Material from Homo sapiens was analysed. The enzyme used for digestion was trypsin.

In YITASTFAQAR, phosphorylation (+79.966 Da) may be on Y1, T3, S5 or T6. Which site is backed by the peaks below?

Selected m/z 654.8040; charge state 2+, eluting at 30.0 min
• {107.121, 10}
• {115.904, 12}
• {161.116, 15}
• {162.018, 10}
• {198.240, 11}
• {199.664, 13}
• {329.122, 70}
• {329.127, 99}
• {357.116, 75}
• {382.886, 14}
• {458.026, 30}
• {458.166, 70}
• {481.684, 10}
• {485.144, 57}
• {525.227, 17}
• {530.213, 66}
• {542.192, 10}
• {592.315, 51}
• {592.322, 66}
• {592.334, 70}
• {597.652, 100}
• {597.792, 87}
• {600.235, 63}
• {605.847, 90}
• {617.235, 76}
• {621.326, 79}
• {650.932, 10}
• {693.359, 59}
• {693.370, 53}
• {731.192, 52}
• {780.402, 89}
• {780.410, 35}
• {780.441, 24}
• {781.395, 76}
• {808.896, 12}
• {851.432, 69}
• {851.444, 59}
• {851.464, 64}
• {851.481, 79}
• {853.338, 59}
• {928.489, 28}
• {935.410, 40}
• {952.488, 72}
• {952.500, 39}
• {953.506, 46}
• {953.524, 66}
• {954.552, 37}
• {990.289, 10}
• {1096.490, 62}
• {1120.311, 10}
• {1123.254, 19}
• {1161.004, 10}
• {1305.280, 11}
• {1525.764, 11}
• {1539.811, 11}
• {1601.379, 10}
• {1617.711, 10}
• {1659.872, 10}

The modification resides on Y1; written in full, Y[+79.9663]ITASTFAQAR. Y1 accounts for b2 at 357.116 and y9 at 952.488, which T3 cannot do. A fit to b2 at 357.116, y7 at 780.402 and y9 at 952.488 is obtained with Y1 and not with S5. ion(s): b2 at 357.116, y7 at 780.402 and y9 at 952.488 | fits: Y1 | does not fit: T6.

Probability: 99%
Peak assignments:
mz,ion
329.127,a2
357.116,b2
458.166,b3
592.322,y5
693.370,y6
780.402,y7
851.432,y8
935.410,b8
952.488,y9